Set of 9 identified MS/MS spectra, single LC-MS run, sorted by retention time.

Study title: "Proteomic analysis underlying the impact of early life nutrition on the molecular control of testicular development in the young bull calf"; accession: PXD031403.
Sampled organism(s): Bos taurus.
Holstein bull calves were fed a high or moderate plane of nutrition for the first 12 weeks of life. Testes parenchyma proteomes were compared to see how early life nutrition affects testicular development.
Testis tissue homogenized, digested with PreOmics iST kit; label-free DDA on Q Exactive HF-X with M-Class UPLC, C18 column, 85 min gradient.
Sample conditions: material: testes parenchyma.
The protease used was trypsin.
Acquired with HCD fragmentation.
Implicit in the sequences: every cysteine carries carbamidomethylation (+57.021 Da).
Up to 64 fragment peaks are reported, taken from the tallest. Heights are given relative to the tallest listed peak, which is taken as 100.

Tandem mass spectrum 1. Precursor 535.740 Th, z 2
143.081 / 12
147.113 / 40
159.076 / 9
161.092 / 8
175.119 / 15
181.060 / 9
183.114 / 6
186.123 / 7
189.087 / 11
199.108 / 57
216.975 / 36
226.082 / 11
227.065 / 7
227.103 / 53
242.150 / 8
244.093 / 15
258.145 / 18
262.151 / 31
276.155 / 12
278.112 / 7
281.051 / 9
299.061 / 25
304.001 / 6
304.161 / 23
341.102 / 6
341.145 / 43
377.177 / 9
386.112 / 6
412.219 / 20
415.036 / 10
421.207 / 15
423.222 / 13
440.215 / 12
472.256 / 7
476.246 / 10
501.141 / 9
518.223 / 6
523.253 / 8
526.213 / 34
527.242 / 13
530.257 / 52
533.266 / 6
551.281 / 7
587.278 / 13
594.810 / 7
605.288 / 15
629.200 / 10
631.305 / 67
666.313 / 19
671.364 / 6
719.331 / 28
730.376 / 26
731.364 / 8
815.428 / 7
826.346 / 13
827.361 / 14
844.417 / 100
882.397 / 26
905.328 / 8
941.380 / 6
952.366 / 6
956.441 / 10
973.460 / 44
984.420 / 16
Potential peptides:
1) STYNEVDSR, probability 90%
Protein: WDFY family member 4 (WDFY4, F1MG90)
Marked peaks: y2 262.151; y6 719.331; y7 882.397; y1 175.119; y5 605.288; y5-H2O 587.278; b2 189.087; y4 476.246; y3 377.177; a2 161.092

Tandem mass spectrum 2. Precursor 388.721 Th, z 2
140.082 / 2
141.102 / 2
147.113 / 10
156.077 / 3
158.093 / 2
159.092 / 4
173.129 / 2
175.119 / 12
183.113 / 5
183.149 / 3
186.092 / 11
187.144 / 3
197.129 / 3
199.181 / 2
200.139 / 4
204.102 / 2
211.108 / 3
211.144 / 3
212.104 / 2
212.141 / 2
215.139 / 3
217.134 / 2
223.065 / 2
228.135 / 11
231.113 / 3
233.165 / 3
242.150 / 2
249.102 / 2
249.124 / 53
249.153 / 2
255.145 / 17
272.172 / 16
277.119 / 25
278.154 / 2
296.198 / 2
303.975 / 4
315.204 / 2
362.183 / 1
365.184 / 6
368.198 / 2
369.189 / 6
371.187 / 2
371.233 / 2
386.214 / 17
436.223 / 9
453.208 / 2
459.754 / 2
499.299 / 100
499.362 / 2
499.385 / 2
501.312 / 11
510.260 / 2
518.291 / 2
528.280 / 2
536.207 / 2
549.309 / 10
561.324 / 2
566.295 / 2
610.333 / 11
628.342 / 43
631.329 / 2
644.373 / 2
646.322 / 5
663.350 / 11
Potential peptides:
1) LNIASMK, probability 90%
Protein: Adaptin ear-binding coat-associated protein 2 (NECAP2, Q5E9Q4)
Marked peaks: b2 228.135; y6 663.350; y5 549.309; y1 147.113; y4 436.223; y3 365.184; y6-NH3 646.322; a2 200.139; b2-NH3 211.108; y2 278.154

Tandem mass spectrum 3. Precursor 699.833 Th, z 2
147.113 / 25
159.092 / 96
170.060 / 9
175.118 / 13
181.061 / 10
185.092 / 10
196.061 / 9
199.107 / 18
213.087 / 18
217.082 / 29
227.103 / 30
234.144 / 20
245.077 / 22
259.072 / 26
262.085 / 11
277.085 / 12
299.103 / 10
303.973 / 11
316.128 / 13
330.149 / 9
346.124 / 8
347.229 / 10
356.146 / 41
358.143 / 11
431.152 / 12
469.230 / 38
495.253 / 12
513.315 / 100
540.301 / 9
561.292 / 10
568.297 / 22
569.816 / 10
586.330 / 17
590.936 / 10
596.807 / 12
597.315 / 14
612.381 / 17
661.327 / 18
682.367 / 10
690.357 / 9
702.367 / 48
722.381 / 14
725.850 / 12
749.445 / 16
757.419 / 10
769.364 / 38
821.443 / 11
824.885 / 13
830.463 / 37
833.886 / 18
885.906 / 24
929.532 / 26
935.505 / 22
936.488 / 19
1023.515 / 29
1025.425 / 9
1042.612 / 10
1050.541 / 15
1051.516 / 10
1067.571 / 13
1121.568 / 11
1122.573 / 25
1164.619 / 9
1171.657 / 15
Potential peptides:
1) EM[Oxidation]VSDVNLSFNK, probability 90%
Protein: Leucine-rich repeat-containing protein 40 (LRRC40, A0A3Q1MRT9)
Marked peaks: y9 1023.515; b2-H2O 259.072; y10 1122.573; y1 147.113; y8 936.488; b2-CH4SO 213.087; y6 722.381; y4 495.253; b2 277.085; b3-H2O 358.143; y7 821.443
Probably mixed in: DEWESEEAADGEHVPLAGR (3+, m/z 699.64): y1 175.118; b2 245.077; b3 431.152; y5 513.315; y6 612.381; y7 749.445; y9 935.505; y11 1121.568

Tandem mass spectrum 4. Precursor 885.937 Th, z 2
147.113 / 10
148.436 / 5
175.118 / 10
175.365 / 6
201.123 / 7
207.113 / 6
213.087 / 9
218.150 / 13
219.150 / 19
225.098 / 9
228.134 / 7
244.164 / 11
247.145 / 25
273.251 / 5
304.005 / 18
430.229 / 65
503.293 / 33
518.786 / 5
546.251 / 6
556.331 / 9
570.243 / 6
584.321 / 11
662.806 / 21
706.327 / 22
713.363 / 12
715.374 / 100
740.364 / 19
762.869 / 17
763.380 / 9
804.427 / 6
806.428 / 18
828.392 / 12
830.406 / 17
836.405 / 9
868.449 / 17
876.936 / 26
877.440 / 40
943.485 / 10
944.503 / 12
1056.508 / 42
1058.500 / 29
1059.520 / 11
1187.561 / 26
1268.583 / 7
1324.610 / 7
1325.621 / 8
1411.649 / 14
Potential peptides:
1) VFLSHEDLDPDSIQR, probability 99%
Protein: Multidrug resistance-associated protein 1 (ABCC1, Q8HXQ5)
Marked peaks: y6 715.374; b9 1056.508; precursor-H2O++ iso1 877.440; y4 503.293; y9 1058.500; precursor-H2O++ 876.936; y10 1187.561; b2 247.145; y12++ 706.327; y11++ 662.806; a2 219.150; y13++ 762.869; y7 830.406; y12 1411.649; b7 828.392; b6 713.363; b5 584.321; y1 175.118; y8 943.485; int. DP 213.087; int. SH 225.098; y14++ 836.405; y11 iso1 1325.621; b11 1268.583; y11 1324.610; int. LS 201.123

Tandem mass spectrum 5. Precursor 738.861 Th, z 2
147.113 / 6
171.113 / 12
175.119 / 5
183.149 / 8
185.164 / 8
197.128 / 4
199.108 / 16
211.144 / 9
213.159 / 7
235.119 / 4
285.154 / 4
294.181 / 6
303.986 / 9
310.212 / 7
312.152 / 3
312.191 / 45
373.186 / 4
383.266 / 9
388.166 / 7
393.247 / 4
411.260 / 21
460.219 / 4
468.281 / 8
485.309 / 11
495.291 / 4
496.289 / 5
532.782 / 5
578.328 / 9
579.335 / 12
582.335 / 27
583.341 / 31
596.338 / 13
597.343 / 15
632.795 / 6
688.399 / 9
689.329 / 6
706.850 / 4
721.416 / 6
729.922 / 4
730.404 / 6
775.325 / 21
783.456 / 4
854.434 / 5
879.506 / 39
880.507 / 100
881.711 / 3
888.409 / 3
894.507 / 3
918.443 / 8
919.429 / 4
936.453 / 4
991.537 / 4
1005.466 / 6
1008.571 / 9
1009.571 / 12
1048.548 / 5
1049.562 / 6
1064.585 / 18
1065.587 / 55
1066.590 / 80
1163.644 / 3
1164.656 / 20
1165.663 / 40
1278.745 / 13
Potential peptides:
1) VPFQSPLEADM[Oxidation]AR, probability 90%
Marked peaks: y8 918.443; y9 1005.466; y12++ 689.329; y8-CH4SO 854.434; y1 175.119; b2 197.128
Probably mixed in: TPIVGQPSIPGGPVR (2+, m/z 737.92): b2 199.108; b3 312.191; b4 411.260; b5 468.281; y6 582.335; b6 596.338; y9 879.506; y11 1064.585

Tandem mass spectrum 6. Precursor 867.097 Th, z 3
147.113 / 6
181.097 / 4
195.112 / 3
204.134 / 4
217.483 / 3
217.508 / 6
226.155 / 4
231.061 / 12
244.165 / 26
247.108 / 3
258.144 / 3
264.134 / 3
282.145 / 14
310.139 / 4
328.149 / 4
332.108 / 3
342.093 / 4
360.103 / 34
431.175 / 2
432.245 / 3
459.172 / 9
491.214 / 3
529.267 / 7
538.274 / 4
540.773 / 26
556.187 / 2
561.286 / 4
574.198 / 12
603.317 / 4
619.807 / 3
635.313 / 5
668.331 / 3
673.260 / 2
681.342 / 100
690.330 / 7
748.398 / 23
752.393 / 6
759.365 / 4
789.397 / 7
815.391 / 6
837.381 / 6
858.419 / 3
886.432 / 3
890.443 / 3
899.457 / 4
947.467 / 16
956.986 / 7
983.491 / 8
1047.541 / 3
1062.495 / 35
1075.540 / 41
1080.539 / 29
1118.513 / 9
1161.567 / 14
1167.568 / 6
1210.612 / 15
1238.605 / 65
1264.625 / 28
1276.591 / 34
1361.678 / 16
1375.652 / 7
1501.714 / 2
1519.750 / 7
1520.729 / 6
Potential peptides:
1) YRSEVLPTEYPPSPPAPDVMEPK, probability 99%
Protein: Glucosidase 2 subunit beta (PRKCSH, Q28034)
Marked peaks: y13++ 681.342; b10 1238.605; b9 1075.540; y10 1080.539; y12 1264.625; y10++ 540.773; y2 244.165; b6 748.398; y13 1361.678; a10 1210.612; int. PPS 282.145; y9 983.491; b13 1519.750; b9-H2O++ 529.267; y7 815.391; y11 1167.568; y1 147.113; b5 635.313; int. PTE-H2O 310.139; int. PTE 328.149; y2-H2O 226.155; b9++ 538.274; y5 603.317; int. PTEY 491.214; b10++ 619.807; a9 1047.541; y8 886.432; int. PP 195.112; int. PPS-H2O 264.134; b11++ 668.331

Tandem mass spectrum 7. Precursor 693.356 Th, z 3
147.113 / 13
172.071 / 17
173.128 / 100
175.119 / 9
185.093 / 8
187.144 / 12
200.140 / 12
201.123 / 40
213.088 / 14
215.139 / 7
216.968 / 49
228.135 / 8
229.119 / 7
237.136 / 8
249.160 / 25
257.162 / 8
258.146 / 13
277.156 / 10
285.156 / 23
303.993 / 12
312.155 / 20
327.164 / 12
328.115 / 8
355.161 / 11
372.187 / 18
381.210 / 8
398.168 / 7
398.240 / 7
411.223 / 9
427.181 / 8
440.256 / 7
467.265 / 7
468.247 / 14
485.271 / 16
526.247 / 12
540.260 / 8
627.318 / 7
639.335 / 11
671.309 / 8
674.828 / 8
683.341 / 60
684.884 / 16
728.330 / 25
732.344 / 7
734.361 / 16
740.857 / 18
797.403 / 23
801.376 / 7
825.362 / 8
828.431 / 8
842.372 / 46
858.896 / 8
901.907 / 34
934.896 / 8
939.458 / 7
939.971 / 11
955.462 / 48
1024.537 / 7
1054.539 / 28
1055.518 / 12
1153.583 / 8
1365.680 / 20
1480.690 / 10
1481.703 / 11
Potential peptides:
1) SLGNIIDPDVVINGGQDHSK, probability 99%
Protein: Isoleucine--tRNA ligase, mitochondrial (IARS2, G3MWG4)
Marked peaks: a2 173.128; y13++ 683.341; y9 955.462; y8 842.372; b2 201.123; y10 1054.539; y7 728.330; y15++ 797.403; int. LGN 285.156; y13 1365.680; int. PDV 312.155; y14++ 740.857; b4 372.187; int. GN 172.071; b5 485.271; b5-NH3 468.247; int. DP 213.088; b3 258.146; y1 147.113; int. NI-CO 200.140; y14 iso1 1481.703; b4-NH3 355.161; y14 1480.690; int. PDVV 411.223; y8-NH3 825.362; y11 1153.583; int. DPDV 427.181; int. NI 228.135; int. DP-CO 185.093; y6 671.309; int. DPD 328.115; y13-NH3++ 674.828; y14-NH3++ 732.344; int. ID 229.119; y18++ 939.458; int. LGNI 398.240; b5-H2O 467.265; b10 1024.537

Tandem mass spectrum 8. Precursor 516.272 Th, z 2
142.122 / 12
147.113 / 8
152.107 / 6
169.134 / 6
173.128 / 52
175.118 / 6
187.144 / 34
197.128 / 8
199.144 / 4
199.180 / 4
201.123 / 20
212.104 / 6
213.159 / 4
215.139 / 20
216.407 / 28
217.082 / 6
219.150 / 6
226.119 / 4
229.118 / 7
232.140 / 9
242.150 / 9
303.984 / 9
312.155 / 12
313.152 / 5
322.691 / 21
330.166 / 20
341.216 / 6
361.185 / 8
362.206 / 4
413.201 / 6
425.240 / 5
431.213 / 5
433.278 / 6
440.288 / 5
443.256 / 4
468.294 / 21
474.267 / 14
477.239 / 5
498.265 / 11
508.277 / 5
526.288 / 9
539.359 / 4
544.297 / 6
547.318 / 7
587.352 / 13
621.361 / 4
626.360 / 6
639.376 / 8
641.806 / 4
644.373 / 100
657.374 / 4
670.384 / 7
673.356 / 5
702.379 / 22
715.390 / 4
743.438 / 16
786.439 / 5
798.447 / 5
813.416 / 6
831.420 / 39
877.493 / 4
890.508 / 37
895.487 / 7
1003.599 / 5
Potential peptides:
1) SLEDLLEGR, probability 99%
Protein: Nesprin-3 (SYNE3, A0AAA9SDZ4)
Marked peaks: a2 173.128; y7 831.420; y6 702.379; b2 201.123; b3 330.166; y4 474.267; y5 587.352; b3-H2O 312.155; y2 232.140; y3 361.185; y1 175.118; y7-H2O 813.416
Probably mixed in: LTLDTIFVPNTGKK (3+, m/z 516.30): y1 147.113; b2 215.139; y4 433.278; b5 544.297; y5 547.318; y6 644.373; y7 743.438; y8 890.508; y9 1003.599

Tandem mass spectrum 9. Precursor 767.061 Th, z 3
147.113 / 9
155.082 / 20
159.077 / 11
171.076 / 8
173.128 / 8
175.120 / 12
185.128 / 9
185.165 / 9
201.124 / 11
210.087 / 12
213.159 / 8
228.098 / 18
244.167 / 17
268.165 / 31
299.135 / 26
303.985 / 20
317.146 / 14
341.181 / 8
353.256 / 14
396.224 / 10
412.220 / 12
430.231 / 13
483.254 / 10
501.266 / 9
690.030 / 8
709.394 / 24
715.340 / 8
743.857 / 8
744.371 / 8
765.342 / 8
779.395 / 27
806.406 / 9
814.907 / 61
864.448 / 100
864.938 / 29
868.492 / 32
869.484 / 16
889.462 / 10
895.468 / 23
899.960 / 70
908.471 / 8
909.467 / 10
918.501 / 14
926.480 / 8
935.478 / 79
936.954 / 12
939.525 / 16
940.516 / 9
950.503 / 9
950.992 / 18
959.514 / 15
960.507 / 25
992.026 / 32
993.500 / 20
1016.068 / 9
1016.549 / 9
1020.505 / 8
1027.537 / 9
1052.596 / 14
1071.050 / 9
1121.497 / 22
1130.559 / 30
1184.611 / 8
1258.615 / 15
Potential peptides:
1) ASSALAAVAAEVQHEPLSSAFSR, probability 99%
Protein: G1 to S phase transition 2 (GSPT2, A0A3Q1MH45)
Marked peaks: y8 864.448; y18++ 935.478; y17++ 899.960; y15++ 814.907; y19++ 992.026; y10 1130.559; y14++ 779.395; b4-H2O 299.135; y9 993.500; b3-H2O 228.098; y11 1258.615; b4 317.146; b5 430.231; y1 175.120; b5-H2O 412.220; b2 159.077; int. LS 201.124; b6-H2O 483.254; y15-NH3++ 806.406; y20++ 1027.537; int. AL 185.128; y21++ 1071.050; b6 501.266; y13++ 743.857; y18-H2O++ 926.480; int. LS-CO 173.128